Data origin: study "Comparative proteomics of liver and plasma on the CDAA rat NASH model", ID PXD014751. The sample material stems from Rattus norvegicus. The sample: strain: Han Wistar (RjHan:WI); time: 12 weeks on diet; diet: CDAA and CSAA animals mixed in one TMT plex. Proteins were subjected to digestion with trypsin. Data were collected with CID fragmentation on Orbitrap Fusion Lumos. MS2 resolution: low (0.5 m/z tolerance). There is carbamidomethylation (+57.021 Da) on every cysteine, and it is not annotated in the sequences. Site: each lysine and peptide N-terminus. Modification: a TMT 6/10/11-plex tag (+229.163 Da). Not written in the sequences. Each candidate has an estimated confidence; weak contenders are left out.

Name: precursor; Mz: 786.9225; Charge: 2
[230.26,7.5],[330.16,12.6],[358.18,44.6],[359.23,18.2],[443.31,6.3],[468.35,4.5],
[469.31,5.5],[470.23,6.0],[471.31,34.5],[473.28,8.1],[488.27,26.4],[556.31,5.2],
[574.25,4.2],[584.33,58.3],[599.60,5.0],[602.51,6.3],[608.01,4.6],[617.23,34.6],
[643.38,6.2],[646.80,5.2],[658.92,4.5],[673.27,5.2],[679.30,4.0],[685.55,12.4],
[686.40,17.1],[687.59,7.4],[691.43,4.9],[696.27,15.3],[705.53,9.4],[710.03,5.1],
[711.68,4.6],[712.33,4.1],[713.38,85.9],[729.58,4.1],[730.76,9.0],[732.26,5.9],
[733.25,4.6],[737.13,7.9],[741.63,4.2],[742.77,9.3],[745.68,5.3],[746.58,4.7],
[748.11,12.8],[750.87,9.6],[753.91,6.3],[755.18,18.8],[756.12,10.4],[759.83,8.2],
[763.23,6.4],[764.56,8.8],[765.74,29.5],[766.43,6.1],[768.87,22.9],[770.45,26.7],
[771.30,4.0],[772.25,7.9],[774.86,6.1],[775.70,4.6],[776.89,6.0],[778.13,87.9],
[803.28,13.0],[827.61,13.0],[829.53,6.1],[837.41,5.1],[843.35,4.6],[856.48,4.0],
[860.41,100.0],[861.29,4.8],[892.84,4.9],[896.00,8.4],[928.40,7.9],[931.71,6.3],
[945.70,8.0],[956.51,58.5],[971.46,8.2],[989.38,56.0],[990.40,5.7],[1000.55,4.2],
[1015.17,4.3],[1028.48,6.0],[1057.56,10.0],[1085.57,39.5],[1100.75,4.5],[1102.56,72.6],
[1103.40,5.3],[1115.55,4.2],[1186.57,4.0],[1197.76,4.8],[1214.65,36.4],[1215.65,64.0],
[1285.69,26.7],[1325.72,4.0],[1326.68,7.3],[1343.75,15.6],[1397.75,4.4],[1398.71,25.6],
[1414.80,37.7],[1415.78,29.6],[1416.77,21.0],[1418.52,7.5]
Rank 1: QLLEGGEEEALR (almost certain, 99%)
Formula: C64[13C]4H114N17[15N]O24
Monoisotopic mass: 1571.8358 Da
Error: -3.4 ppm
Matched intensity: 64%
Backbone bonds with an ion: 11 of 11
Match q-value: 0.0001
Organism: Rattus norvegicus
Specificity: one end was not made by the enzyme
Order taken from the database: none
Peak labels: y3 (359.23) | y4 (488.27) | y5 (617.23) | y7 (803.28) | y8 (860.41) | y9 (989.38) | y10 (1102.56) | y11 (1215.65) | b1 (358.18) | b2 (471.31) | b3 (584.33) | b4 (713.38) | b5 (770.45) | b6 (827.61) | b7 (956.51) | b8 (1085.57) | b9 (1214.65) | b10 (1285.69) | b11 (1398.71) | y4-H2O (470.23) | y8-NH3 (843.35) | y9-H2O (971.46) | b4-NH3 (696.27) | a1 (330.16) | a2 (443.31) | a3 (556.31) | a8 (1057.56) | a9 (1186.57) | precursor-H2O^2+ (778.13) | b5 isotope (771.30) | y8 isotope (861.29) | y9 isotope (990.40) | y10 isotope (1103.40)